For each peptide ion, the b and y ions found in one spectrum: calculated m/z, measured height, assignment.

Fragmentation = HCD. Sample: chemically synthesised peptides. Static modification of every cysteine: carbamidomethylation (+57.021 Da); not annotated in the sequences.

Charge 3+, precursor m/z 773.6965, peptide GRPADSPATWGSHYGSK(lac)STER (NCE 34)
(836.4108 1.00) = y7
(999.4742 0.94) = y8
(1183.5491 0.38) = b12
(568.7702 0.35) = y9(2+)
(497.2467 0.33) = b5
(1280.5865 0.27) = y11
(853.4163 0.27) = b9
(175.1190 0.24) = y1
(214.1299 0.20) = b2
(660.8076 0.19) = b13(2+)
(752.3686 0.18) = b8
(1136.5331 0.18) = y9
(1096.5171 0.16) = b11
(779.3893 0.15) = y6
(1223.5651 0.13) = y10
(742.3393 0.12) = b14(2+)
(1466.6659 0.11) = y12
(584.2787 0.10) = b6
(1053.4797 0.10) = y19(2+)
(911.9214 0.10) = y16(2+)
(1039.4956 0.08) = b10
(612.2862 0.07) = y10(2+)
(868.4053 0.07) = y15(2+)
(640.7969 0.06) = y11(2+)
(548.7621 0.06) = b11(2+)
(492.2412 0.06) = y4
(733.8366 0.06) = y12(2+)
(914.4241 0.05) = b17(2+)
(341.1694 0.04) = b7(2+)
(156.0949 0.04) = b3(2+)

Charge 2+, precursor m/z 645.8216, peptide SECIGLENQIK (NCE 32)
(801.4465 1.00) = y7
(377.1125 0.47) = b3
(914.5306 0.26) = y8
(217.0819 0.25) = b2
(147.1128 0.21) = y1
(631.3409 0.18) = y5
(744.4250 0.14) = y6
(502.2984 0.13) = y4
(1074.5612 0.11) = y9
(260.1969 0.09) = y2
(537.7842 0.09) = y9(2+)
(388.2554 0.05) = y3
(547.2181 0.04) = b5
(401.2269 0.02) = y7(2+)
(490.1966 0.01) = b4
(457.7689 0.01) = y8(2+)
(372.7162 0.01) = y6(2+)
(1031.4463 0.01) = b9

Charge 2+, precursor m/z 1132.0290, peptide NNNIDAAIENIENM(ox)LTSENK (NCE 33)
(229.0931 1.00) = b2
(343.1360 0.72) = b3
(477.2303 0.35) = y4
(578.2780 0.27) = y5
(261.1557 0.21) = y2
(691.3621 0.19) = y6
(456.2201 0.19) = b4
(1437.6526 0.17) = y12
(1081.4830 0.16) = y9
(713.3213 0.15) = b7
(952.4404 0.15) = y8
(1308.6100 0.14) = y11
(1550.7367 0.11) = y13
(1621.7738 0.09) = y14
(838.3975 0.08) = y7
(642.2842 0.07) = b6
(1807.8379 0.06) = y16
(571.2471 0.06) = b5
(1194.5671 0.05) = y10
(1692.8109 0.04) = y15
(147.1128 0.04) = y1
(390.1983 0.04) = y3

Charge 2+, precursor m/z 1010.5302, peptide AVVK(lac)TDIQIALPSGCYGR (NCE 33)
(232.1404 1.00) = y2
(171.1128 0.69) = b2
(175.1190 0.35) = y1
(470.2973 0.19) = b4
(686.3719 0.16) = b6
(270.1812 0.08) = b3